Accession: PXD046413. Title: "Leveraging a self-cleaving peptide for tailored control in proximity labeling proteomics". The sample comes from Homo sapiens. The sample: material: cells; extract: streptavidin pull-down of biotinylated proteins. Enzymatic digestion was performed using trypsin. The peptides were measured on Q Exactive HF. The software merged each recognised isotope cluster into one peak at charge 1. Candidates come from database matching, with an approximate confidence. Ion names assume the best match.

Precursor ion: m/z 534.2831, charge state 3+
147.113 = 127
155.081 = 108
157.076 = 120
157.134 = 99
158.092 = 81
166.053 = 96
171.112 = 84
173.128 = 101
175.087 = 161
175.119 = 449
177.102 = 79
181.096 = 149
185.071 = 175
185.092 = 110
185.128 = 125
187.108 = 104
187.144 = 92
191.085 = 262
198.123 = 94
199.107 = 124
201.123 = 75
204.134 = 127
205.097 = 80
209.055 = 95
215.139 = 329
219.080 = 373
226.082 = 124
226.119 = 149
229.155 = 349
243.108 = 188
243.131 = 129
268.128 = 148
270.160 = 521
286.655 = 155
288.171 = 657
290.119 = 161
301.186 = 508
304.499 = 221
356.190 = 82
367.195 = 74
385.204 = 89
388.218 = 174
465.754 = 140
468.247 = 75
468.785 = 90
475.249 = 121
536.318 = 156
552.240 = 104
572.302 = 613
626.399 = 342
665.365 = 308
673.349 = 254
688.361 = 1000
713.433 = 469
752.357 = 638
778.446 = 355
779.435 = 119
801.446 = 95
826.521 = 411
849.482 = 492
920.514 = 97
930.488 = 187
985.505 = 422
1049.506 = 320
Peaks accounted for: 147.113 y1, 187.108 y2-NH3, 204.134 y2, 215.139 a2, 243.131 b2, 286.655 y6²⁺, 301.186 y3, 385.204 y8-NH3²⁺, 388.218 y4, 475.249 y5, 572.302 y6, 673.349 y7
Ranking:
1) LESPTVSTLTPSSPGK	confident
PTMs: none
Mass error: -5.1 ppm
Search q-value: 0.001
Organism: Homo sapiens
Precursor neutral mass: 1599.827 Da
Residues the ladder does not order: L1-E2, S3-L9